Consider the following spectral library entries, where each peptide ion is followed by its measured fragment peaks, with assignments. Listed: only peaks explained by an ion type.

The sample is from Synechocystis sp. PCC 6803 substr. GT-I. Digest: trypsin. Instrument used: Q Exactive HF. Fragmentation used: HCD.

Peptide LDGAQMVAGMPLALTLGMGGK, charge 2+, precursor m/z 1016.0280
1057.608   100 <y(11)>
1316.708   85 <y(14)>
1245.670   63 <y(13)>
1415.776   41 <y(15)>
449.218   29 <y(5)>
663.350   25 <y(7)>
562.302   21 <y(6)>
1547.818   21 <y(16) iso1>
1546.814   20 <y(16)>
776.432   17 <y(8)>
286.139   16 <b(3)>
257.125   15 <int(GAQ)>
372.152   15 <int(DGAQ)>
485.234   14 <b(5)>
1188.648   14 <y(12)>
616.275   14 <b(6)>
357.177   14 <b(4)>
244.093   11 <int(DGA)>
847.467   11 <y(9)>
261.156   9 <y(3)>
715.342   9 <b(7)>
229.119   8 <b(2)>
260.107   7 <int(QM)>
359.175   7 <int(QMV)>
329.183   7 <a(4)>
388.165   6 <int(GAQM)>
843.410   5 <b(9)>
392.195   5 <y(4)>
496.312   5 <int(PLALT)>
468.208   4 <b(5)-NH3>
231.116   3 <int(MV)>
147.113   3 <y(1)>
395.265   3 <int(PLAL)>
467.225   3 <b(5)-H2O>
786.375   3 <b(8)>
1007.019   3 <p-H2O^2>
Confidence: confident

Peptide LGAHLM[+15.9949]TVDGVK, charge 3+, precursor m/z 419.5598
572.294   100 <y(11)^2>
147.113   70 <y(1)>
129.102   69 <y(1)-H2O>
266.125   65 <int(GAH)>
110.072   55 <immonium H>
130.087   46 <y(1)-NH3>
303.203   45 <y(3)>
540.295   39 <y(11)-CH4SO^2>
508.266   37 <y(9)^2>
379.208   33 <b(4)>
701.383   32 <y(7)-CH4SO>
878.465   32 <y(8)>
618.348   28 <y(6)>
476.265   21 <y(9)-CH4SO^2>
351.214   13 <a(4)>
765.383   12 <y(7)>
814.470   12 <y(8)-CH4SO>
563.291   10 <y(11)-H2O^2>
143.118   9 <a(2)>
492.294   8 <b(5)>
Confidence: confident

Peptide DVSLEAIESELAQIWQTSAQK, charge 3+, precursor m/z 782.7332
848.426   100 <y(7)>
187.108   70 <a(2)>
961.510   38 <y(8)>
534.288   33 <y(5)>
215.103   29 <b(2)>
1160.605   28 <y(10)>
662.347   27 <y(6)>
1089.568   27 <y(9)>
284.124   27 <b(3)-H2O>
433.241   22 <y(4)>
302.134   21 <b(3)>
615.297   19 <b(6)>
401.203   16 <int(SLEA)>
397.208   15 <b(4)-H2O>
330.166   14 <int(SLE)>
645.320   12 <y(6)-NH3>
728.381   12 <b(7)>
1072.544   12 <y(9)-NH3>
346.208   11 <y(3)>
173.129   11 <int(SL-CO)>
200.103   11 <int(AQ)>
1055.489   11 <b(10)-H2O>
1273.692   10 <y(11)>
201.124   10 <int(SL)>
314.171   8 <int(LEA)>
243.134   8 <int(LE)>
544.261   8 <b(5)>
275.171   7 <y(2)>
857.424   7 <b(8)>
1490.762   7 <y(13) iso1>
1489.766   7 <y(13)>
1618.806   6 <y(14)>
831.403   6 <y(7)-NH3>
536.280   6 <y(9)-H2O^2>
315.145   6 <int(WQ)>
313.187   6 <int(LAQ)>
258.144   6 <y(2)-NH3>
1143.577   6 <y(10)-NH3>
201.087   5 <int(EA)>
597.287   5 <b(6)-H2O>
185.128   5 <int(AI)>
926.447   5 <b(9)-H2O>
217.082   5 <int(ES)>
1186.589   5 <b(11)>
346.124   4 <int(ESE)>
1402.735   4 <y(12)>
944.485   4 <y(8)-NH3>
257.161   4 <y(2)-H2O>
459.208   4 <int(IESE)>
312.155   4 <int(SLE-H2O)>
415.217   4 <b(4)>
424.717   4 <y(7)^2>
830.415   4 <y(7)-H2O>
710.373   3 <b(7)-H2O>
300.171   3 <int(IW)>
328.114   3 <int(ESE-H2O)>
199.071   3 <int(ES-H2O)>
526.250   3 <b(5)-H2O>
428.229   3 <int(QIW)>
839.415   3 <b(8)-H2O>
215.139   3 <int(LE-CO)>
1472.746   2 <y(13)-NH3>
1168.573   2 <b(11)-H2O>
296.160   2 <int(LEA-H2O)>
388.183   2 <int(QTSA)>
1071.556   2 <y(9)-H2O>
Confidence: confident

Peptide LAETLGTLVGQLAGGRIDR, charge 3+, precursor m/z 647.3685
706.902   100 <y(14)^2>
878.489   42 <y(17)^2>
813.968   40 <y(16)^2>
763.444   36 <y(15)^2>
185.128   27 <b(2)>
157.134   22 <a(2)>
914.007   22 <y(18)^2>
571.326   16 <y(11)^2>
175.119   15 <y(1)>
678.391   13 <y(13)^2>
627.867   13 <y(12)^2>
521.791   13 <y(10)^2>
869.485   10 <y(17)-H2O^2>
397.208   8 <b(4)-H2O>
697.897   8 <y(14)-H2O^2>
415.218   7 <b(4)>
314.170   6 <b(3)>
213.087   5 <int(ET-H2O)>
302.134   5 <int(AET)>
201.087   5 <int(AE)>
187.144   5 <int(TL-CO)>
284.124   4 <int(AET-H2O)>
1025.547   4 <y(10)-NH3>
804.962   4 <y(16)-H2O^2>
215.139   3 <int(TL)>
905.003   3 <y(18)-H2O^2>
231.097   3 <int(ET)>
500.310   3 <a(5)>
510.292   3 <b(5)-H2O>
668.362   3 <b(7)-H2O>
254.150   2 <int(TLG-H2O)>
754.440   2 <y(15)-H2O^2>
727.386   2 <y(7)-NH3>
641.366   2 <p-H2O^3>
528.304   2 <b(5)>
272.160   2 <int(TLG)>
203.103   2 <int(ET-CO)>
840.470   2 <y(8)-NH3>
493.280   1 <y(9)^2>
656.347   1 <y(6)-NH3>
Confidence: confident